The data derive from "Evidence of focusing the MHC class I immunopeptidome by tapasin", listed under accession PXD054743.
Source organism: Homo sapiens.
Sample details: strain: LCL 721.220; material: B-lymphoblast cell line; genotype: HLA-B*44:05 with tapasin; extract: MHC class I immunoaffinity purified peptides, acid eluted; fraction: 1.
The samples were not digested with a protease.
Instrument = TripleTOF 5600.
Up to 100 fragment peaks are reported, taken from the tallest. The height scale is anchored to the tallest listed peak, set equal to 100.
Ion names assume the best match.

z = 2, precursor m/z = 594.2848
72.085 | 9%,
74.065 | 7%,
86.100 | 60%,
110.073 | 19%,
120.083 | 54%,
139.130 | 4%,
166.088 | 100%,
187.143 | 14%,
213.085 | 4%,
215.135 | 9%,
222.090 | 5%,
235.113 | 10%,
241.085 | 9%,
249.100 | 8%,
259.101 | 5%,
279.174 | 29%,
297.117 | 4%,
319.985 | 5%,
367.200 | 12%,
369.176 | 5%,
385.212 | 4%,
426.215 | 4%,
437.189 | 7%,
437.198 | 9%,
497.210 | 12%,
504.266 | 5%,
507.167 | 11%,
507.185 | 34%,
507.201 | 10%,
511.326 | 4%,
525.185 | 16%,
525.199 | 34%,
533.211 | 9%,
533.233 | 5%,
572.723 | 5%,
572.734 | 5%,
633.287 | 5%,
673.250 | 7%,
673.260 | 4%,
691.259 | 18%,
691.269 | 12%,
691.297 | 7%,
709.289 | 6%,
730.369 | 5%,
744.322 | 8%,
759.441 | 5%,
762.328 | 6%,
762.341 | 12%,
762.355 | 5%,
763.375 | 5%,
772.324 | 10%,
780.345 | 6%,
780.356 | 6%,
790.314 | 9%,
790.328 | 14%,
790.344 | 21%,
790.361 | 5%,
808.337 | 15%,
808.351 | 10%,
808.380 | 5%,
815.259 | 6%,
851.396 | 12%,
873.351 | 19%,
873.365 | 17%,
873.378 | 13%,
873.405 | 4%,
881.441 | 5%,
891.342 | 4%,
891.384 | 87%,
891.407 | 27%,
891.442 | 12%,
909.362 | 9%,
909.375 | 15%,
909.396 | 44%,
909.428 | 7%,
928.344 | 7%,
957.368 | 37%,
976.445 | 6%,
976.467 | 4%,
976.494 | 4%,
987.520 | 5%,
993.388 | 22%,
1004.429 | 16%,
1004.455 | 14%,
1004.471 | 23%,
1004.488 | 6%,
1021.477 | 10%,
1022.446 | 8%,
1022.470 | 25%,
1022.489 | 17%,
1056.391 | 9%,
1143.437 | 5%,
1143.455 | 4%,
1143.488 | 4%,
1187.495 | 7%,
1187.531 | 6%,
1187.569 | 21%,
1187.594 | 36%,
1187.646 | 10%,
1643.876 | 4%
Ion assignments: 86.100 (immonium L/I) | 110.073 (immonium H) | 120.083 (immonium F) | 166.088 (y(1)) | 241.085 (b(2)-H2O) | 279.174 (y(2)) | 385.212 (internal PSVT) | 507.185 (b(4)-H2O) | 525.199 (b(4)) | 691.269 (b(6)-H2O) | 709.289 (b(6)) | 780.356 (a(7)) | 790.344 (b(7)-H2O) | 808.351 (b(7)) | 891.384 (b(8)-H2O) | 909.396 (b(8)) | 1004.471 (b(9)-H2O) | 1022.470 (b(9)) | 1187.569 (precursor)
Best hit: EEEHPSVTLF (prob. 99%)
Chemical formula: C53H78N12O19
Error: +3.7 ppm
Intensity explained: 45%
Cleavages seen: 5 of 9
From protein: Aminoacylase-1 (ACY1, Q03154)
Species: Homo sapiens
Precursor neutral mass: 1186.555 Da